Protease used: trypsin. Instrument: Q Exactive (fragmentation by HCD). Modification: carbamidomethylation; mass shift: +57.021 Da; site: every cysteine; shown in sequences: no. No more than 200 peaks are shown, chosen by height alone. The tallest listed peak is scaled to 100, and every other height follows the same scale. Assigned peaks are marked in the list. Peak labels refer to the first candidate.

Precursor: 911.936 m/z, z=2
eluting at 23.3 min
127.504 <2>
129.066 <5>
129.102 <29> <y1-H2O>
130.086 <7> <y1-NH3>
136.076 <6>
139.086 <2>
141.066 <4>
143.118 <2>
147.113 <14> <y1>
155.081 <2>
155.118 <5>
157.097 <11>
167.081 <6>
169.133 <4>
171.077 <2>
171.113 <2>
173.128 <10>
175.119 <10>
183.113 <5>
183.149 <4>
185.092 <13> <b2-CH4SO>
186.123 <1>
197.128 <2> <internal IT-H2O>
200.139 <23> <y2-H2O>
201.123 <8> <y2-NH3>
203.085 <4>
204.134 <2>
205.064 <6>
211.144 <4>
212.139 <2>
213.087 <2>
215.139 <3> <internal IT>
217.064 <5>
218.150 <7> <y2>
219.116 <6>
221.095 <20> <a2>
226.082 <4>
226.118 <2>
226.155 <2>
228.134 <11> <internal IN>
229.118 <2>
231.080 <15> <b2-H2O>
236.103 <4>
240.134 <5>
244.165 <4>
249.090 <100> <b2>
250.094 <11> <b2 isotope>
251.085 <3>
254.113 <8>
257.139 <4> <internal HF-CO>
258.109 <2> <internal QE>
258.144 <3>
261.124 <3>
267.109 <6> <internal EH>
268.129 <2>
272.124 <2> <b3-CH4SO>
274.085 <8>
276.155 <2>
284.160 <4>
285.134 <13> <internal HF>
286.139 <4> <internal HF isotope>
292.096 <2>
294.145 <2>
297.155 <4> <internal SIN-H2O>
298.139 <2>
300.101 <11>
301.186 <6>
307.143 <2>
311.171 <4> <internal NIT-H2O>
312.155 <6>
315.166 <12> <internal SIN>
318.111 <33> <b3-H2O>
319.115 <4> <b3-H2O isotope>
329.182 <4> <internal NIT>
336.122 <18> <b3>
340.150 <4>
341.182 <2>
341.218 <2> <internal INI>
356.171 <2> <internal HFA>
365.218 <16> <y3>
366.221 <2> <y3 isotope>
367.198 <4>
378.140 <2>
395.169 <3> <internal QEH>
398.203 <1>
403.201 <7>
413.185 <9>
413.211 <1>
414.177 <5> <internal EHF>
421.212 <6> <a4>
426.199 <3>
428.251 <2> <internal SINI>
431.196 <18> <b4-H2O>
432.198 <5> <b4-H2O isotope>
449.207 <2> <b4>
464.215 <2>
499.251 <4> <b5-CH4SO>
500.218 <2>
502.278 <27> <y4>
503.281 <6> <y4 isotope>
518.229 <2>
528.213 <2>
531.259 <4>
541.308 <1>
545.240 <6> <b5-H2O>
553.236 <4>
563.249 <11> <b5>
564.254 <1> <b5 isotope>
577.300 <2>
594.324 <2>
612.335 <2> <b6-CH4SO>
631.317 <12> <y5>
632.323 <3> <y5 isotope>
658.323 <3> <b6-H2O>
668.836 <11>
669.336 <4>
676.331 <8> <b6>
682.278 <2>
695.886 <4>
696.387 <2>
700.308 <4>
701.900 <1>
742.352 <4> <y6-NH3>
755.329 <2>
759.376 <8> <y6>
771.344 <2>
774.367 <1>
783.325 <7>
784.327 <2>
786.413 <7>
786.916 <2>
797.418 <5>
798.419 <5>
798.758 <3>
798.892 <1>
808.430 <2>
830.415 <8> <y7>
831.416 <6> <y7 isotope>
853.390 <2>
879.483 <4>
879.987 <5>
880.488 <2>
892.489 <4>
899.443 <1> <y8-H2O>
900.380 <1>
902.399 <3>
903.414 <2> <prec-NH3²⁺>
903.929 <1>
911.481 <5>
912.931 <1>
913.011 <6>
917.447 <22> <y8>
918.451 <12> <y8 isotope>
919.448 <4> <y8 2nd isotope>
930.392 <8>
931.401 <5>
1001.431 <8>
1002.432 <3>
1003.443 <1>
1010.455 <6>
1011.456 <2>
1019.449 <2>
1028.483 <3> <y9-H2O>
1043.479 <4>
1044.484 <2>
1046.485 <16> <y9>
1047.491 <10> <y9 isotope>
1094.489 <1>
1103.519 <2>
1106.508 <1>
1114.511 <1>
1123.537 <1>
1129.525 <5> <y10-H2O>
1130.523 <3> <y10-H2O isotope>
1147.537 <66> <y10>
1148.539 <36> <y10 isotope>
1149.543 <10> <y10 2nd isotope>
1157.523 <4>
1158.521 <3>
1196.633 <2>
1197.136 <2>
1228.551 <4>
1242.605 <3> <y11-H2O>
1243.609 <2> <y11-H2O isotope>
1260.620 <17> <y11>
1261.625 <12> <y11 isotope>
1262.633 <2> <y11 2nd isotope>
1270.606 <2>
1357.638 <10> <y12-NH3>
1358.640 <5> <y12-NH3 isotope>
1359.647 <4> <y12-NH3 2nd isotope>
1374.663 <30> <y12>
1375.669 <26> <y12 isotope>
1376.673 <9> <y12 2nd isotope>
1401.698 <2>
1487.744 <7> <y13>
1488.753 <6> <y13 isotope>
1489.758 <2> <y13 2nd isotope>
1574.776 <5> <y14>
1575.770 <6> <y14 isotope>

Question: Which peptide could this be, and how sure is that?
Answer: M[Oxidation]TSINITESAQEHFAK
Confidence in the match: 0.99

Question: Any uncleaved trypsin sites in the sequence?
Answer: None were missed.

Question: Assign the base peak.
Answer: The peak at m/z 249.090 is assigned to b2, which represents the first 2 residues (MT), charge 1+.

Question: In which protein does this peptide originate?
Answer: Fe/S biogenesis protein NfuA (nfuA, B6ENV8), residues 1 to 16.